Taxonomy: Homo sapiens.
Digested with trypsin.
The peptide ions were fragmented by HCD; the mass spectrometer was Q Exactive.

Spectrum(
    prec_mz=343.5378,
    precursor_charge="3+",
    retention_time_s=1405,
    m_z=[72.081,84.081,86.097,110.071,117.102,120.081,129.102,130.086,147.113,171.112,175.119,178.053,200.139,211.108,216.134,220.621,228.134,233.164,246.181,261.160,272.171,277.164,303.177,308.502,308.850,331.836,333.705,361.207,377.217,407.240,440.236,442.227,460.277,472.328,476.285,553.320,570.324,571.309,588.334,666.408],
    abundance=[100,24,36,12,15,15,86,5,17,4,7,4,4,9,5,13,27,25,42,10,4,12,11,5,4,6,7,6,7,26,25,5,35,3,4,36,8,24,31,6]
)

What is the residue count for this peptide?
It contains 8 residues.

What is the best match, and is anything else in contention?
SKFIIHQR [0.99]

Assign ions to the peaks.
84.081 [Imm-K-NH3], 86.097 [Imm-L/I], 110.071 [Imm-H], 120.081 [Imm-F], 175.119 [y1], 216.134 [b2], 220.621 [y3(2+)], 277.164 [y4(2+)], 303.177 [y2], 333.705 [y5(2+)], 407.240 [y6(2+)], 440.236 [y3], 476.285 [b4], 553.320 [y4], 666.408 [y5]

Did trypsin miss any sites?
Missed sites: 1, after K2.

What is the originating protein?
RB-associated KRAB zinc finger protein (RBAK, Q9NYW8), residues 274 to 281 (shared; other genes: 2).

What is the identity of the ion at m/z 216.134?
You are looking at b2 at m/z 216.134, which corresponds to the first 2 residues (SK), charge 1+.